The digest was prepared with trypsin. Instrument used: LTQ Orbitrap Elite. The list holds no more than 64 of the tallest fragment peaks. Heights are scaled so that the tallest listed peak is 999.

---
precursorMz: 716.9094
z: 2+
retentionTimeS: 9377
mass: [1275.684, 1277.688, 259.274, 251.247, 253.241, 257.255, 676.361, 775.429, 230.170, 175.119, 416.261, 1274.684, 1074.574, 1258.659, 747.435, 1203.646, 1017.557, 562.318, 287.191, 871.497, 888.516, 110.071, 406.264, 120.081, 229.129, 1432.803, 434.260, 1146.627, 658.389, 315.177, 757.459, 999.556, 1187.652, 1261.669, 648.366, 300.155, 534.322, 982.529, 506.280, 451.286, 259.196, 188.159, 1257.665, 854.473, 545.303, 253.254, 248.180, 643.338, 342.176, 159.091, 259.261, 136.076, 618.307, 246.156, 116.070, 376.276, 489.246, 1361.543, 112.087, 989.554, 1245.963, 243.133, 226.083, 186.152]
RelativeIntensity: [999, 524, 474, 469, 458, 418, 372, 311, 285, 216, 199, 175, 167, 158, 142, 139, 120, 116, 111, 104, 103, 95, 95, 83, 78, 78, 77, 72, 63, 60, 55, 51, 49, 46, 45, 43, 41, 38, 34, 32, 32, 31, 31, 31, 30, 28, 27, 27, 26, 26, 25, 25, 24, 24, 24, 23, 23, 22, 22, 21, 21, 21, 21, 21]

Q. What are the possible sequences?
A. {"[TMT6plex]-GFQNVLEGLAR": 0.99}

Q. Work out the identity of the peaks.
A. 676.361 b(4); 775.429 b(5); 230.170 intact tag; 175.119 y(1); 416.261 y(4); 1074.574 b(8); 747.435 a(5); 1017.557 b(7); 562.318 b(3); 287.191 b(1); 871.497 y(8); 888.516 b(6); 406.264 a(2); 120.081 immonium F; 229.129 y(2)-17; 1432.803 precursor; 434.260 b(2); 1146.627 y(10); 658.389 y(6); 757.459 y(7); 999.556 y(9); 1187.652 b(9); 648.366 a(4); 300.155 LEG internal; 534.322 a(3); 982.529 y(9)-17; 259.196 a(1); 854.473 y(8)-17; 545.303 y(5); 342.176 QNV internal; 246.156 y(2); 489.246 FQNV internal; 112.087 immonium R-17; 989.554 a(7)

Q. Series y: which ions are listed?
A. y1, y2, y4, y5, y6, y7, y8, y9 and y10.